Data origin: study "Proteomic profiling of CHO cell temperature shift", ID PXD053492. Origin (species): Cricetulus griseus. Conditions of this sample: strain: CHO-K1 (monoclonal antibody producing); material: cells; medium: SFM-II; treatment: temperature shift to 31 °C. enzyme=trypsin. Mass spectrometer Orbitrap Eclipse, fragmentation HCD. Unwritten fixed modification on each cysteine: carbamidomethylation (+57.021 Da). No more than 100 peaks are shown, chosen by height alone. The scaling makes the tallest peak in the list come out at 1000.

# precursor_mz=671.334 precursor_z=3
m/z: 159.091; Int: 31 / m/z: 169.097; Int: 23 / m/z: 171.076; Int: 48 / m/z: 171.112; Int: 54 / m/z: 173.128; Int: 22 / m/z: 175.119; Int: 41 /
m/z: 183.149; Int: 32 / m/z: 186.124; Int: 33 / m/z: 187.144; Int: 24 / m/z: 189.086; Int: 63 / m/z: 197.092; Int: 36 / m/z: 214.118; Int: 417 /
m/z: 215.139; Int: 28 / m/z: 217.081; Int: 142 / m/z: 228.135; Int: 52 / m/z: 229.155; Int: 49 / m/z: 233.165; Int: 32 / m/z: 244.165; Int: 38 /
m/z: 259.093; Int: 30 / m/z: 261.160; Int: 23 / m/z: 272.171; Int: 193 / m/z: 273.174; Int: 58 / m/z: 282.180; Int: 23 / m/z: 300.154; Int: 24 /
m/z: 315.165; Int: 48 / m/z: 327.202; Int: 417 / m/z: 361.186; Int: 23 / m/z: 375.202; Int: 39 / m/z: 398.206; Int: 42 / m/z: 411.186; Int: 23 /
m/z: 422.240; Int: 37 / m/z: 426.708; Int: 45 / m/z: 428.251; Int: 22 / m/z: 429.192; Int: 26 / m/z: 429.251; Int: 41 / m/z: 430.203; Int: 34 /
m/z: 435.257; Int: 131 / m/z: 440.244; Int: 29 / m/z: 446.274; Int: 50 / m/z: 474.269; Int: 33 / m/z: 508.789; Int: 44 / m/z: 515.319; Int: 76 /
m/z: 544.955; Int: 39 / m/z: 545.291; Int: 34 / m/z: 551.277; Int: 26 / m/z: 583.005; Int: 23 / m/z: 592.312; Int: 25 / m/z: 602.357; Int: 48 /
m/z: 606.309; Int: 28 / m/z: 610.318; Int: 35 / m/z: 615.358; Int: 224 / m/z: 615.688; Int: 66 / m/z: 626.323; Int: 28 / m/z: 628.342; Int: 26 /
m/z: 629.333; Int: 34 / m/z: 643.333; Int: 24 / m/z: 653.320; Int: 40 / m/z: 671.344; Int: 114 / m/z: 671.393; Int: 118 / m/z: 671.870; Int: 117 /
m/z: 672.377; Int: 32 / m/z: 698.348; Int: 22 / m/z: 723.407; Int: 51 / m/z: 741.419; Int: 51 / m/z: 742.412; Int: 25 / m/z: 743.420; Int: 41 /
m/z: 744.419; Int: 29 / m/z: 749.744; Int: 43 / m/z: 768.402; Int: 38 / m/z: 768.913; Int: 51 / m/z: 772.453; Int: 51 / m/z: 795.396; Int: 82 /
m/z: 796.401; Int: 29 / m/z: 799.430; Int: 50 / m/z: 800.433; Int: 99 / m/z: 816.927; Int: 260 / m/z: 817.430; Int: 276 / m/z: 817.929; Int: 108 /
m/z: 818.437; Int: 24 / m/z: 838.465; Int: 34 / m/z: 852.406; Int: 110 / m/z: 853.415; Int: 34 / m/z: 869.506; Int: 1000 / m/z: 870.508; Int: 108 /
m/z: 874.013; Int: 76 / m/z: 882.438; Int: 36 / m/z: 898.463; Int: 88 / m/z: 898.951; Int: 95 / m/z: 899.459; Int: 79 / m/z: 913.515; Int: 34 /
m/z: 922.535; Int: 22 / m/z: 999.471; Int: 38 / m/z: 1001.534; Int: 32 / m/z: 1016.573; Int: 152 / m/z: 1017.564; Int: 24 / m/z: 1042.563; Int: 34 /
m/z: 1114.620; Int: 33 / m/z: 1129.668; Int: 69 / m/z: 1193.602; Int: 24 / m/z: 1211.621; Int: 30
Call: TDYPWRPTLSPFEFQK (0.99)
Elemental formula: C96H134N22O26
Theoretical neutral mass: 2010.9840 Da
Matched intensity: 20%
Bond coverage: 9 of 15
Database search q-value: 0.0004
Stretches of unproven order: T1-D2, W5-R6, P7-L9, F14-K16
Peak identities:
| m/z | ion |
|---|---|
| 159.091 | immonium W |
| 189.086 | a2+ |
| 217.081 | b2+ |
| 398.206 | y6++ |
| 422.240 | y3+ |
| 544.955 | y13+++ |
| 545.291 | y13+++ M+1 |
| 551.277 | y4+ |
| 698.348 | y5+ |
| 768.402 | y12++ |
| 795.396 | y6+ |
| 796.401 | y6+ M+1 |
| 816.927 | y13++ |
| 817.430 | y13++ M+1 |
| 817.929 | y13++ M+2 |
| 818.437 | y13++ M+3 |
| 882.438 | y7+ |
| 898.463 | y14++ |
| 999.471 | b8-H2O+ |
| 1193.602 | y10+ |